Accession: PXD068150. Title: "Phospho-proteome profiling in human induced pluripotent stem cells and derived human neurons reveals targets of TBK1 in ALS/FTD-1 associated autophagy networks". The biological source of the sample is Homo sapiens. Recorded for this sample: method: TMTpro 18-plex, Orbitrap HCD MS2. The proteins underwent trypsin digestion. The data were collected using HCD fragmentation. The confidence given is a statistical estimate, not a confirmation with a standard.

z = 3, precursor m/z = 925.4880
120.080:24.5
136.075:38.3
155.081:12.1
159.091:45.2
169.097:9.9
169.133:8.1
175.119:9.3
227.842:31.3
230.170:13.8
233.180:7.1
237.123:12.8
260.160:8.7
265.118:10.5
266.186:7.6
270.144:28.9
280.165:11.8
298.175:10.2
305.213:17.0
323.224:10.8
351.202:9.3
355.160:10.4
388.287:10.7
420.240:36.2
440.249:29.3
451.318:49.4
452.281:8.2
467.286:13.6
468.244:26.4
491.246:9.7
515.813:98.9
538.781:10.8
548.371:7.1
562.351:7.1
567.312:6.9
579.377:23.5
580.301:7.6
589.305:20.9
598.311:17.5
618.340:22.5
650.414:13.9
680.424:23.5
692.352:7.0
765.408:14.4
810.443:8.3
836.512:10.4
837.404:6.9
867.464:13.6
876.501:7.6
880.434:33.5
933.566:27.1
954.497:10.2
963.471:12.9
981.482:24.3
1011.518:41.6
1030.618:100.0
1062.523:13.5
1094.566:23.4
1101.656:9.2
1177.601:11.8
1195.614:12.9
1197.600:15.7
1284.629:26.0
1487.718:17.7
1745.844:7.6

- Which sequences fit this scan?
  [TMTpro]-DPTFDTITYEWAPPGVTQK[TMTpro] (secure, 99%)

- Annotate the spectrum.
  imm F	120.08
imm Y	136.08
internal PG	155.08
imm W	159.09
internal AP	169.10
internal TY-CO	237.12
internal TY	265.12
cleaved tag	305.21
internal PPGV	351.20
b1	420.24
y1	451.32
y6²⁺	467.29
y7²⁺	515.81
y2-NH3	562.35
y2	579.38
b3	618.34
y3	680.42
b4	765.41
y5	836.51
b5	880.43
y6	933.57
b6-H2O	963.47
b6	981.48
y7	1030.62
b7	1094.57
y8	1101.66
b8-H2O	1177.60
b8	1195.61
b10	1487.72

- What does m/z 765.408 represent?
  Identity of m/z 765.408: b4 - the first 4 residues (DPTF), charge 1+.

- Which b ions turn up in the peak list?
  b1, b3, b4, b5, b6, b7, b8 and b10.

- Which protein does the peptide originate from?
  LIM and cysteine-rich domains protein 1 (LMCD1, Q9NZU5), residues 110 to 128.

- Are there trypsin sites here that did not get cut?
  No missed sites.